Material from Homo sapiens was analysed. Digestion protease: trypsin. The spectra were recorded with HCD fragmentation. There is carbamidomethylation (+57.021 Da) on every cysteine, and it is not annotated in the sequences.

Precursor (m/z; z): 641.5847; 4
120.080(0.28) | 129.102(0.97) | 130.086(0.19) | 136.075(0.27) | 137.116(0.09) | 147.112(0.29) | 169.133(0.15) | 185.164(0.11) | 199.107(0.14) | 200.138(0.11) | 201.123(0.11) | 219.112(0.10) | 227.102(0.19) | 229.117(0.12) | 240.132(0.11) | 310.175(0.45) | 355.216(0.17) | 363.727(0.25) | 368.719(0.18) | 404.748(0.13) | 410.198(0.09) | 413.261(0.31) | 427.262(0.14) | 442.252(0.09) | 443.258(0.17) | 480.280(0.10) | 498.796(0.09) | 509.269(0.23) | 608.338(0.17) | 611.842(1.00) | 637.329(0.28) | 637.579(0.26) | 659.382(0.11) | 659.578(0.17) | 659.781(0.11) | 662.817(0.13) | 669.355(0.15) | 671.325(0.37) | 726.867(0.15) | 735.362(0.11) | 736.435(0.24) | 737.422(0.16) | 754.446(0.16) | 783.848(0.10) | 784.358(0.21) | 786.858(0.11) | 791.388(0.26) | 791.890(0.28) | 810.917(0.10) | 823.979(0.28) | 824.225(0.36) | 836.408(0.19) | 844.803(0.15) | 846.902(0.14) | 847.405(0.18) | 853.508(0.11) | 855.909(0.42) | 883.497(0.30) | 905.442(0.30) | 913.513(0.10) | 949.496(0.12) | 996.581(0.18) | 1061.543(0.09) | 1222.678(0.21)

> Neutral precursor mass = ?
2562.310 Da = 4 × (m/z − 1.00728).

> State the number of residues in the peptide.
The peptide has 22 residues.

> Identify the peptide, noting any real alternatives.
* KEGKPTIVEEDDPELFKQAVYK: high

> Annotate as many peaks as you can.
imm(F) at 120.080, y1-H2O+ at 129.102, y1-NH3+ at 130.086, imm(Y) at 136.075, y1+ at 147.112, int(PT) at 199.107, int(VE-CO) at 201.123, int(PE) at 227.102, int(VE) at 229.117, b2-H2O+ at 240.132, y2+ at 310.175, y6++ at 368.719, b8++ at 427.262, y7++ at 442.252, b4+ at 443.258, y4+ at 480.280, y8++ at 498.796, y5+ at 608.338, y10++ at 611.842, prec-NH3++++ at 637.329, prec-NH3++++ iso1 at 637.579, b12-NH3++ at 662.817, y11++ at 669.355, b12++ at 671.325, y12++ at 726.867, y6+ at 736.435, b7-NH3+ at 737.422, b7+ at 754.446, y13++ at 791.388, y13++ iso1 at 791.890, y14-H2O++ at 846.902, y14-NH3++ at 847.405, b8+ at 853.508, y14++ at 855.909, y7+ at 883.497, y15++ at 905.442, y8+ at 996.581, y10+ at 1222.678